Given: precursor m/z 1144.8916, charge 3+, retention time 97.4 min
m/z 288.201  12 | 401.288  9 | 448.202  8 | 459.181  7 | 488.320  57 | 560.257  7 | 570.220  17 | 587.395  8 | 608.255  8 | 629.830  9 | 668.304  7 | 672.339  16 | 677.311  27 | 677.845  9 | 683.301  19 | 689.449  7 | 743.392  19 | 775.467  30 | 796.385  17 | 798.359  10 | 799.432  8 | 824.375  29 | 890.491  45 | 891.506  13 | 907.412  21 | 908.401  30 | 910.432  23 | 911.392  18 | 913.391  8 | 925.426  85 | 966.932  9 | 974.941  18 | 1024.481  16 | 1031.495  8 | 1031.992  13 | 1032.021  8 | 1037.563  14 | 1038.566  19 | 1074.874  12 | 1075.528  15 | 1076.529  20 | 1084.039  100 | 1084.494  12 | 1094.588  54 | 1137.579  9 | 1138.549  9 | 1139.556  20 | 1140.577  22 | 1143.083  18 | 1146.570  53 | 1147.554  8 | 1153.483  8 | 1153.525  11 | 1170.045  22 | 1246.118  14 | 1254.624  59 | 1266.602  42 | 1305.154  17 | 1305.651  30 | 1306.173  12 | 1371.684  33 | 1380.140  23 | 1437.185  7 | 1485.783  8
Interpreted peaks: 288.201 = y2 +LR, 401.288 = y3 +I, 488.320 = y4 +S, 587.395 = y5 +V, 775.467 = y7 +ST, 890.491 = y8 +D, 1037.563 = y9 +F, 1094.588 = y10 +G, 1371.684 = y12 +NY, 799.432 = y14^2 +LI, 1084.039 = y19^2, 1140.577 = y20^2 +L, 1254.624 = y22^2 +PM, 1305.154 = y23^2 +T, 677.311 = b6, 824.375 = b7 +F, 925.426 = b8 +T, 1153.525 = b10 +PM, 1266.602 = b11 +L, 677.845 = y12-NH3^2, 1075.528 = y19-NH3^2, 1246.118 = y22-NH3^2, 907.412 = b8-H2O, 908.401 = b8-NH3, 796.385 = a7, 570.220 = PNDDQ internal, 668.304 = PMLPND internal, 683.301 = PNDDQL internal, 1305.651 = y23^2 iso1
ID: FVAQC[Carbamidomethyl]AFTPMLPNDDQLINYGFDSTVSILR
Confidence: firm, 99%
Modified residues: carbamidomethylation on C5; Calculated mass: 3431.6530 Da; Intensity explained: 63%; Cleavages seen: 15 of 29; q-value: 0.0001; Neutral mass: 3431.653 Da; Residues whose order the peaks leave open: F1-A6, P9-M10, P12-Q16, N19-Y20, S24-T25, L29-R30

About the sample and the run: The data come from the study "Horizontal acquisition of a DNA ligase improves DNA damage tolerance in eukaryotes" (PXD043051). Origin (species): Adineta vaga. Recorded for this sample: material: whole animal soluble protein extract. Protease used: trypsin. Measurements were performed with timsTOF Pro as the instrument.